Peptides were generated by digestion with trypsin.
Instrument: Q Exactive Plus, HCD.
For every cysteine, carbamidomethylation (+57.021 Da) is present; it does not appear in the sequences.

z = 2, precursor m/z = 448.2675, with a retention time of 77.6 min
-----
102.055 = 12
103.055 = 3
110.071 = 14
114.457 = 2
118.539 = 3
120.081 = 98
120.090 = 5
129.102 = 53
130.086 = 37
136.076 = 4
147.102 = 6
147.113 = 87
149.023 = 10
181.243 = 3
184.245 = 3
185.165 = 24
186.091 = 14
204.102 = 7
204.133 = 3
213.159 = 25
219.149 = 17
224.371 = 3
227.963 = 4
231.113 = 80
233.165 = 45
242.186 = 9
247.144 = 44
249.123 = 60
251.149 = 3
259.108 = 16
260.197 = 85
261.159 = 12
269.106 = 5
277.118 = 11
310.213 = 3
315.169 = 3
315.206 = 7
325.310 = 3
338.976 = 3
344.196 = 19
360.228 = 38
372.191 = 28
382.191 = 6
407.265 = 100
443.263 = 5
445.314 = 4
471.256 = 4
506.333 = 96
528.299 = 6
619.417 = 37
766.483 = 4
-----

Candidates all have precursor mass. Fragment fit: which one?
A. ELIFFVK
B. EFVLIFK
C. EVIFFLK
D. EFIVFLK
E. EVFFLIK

It's D: EFIVFLK.

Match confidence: 99%
Peak labels: {"147.113": "y1", "260.197": "y2", "407.265": "y3", "506.333": "y4", "619.417": "y5", "310.213": "y5(2+)", "766.483": "y6", "277.118": "b2", "129.102": "y1-H2O", "130.086": "y1-NH3", "242.186": "y2-H2O", "259.108": "b2-H2O", "372.191": "b3-H2O", "471.256": "b4-H2O", "102.055": "a1", "249.123": "a2", "185.165": "int(IV-CO)", "213.159": "int(IV)", "219.149": "int(VF-CO)", "233.165": "int(FI-CO)", "247.144": "int(VF)", "261.159": "int(FI)", "360.228": "int(FIV)", "120.081": "immonium F"}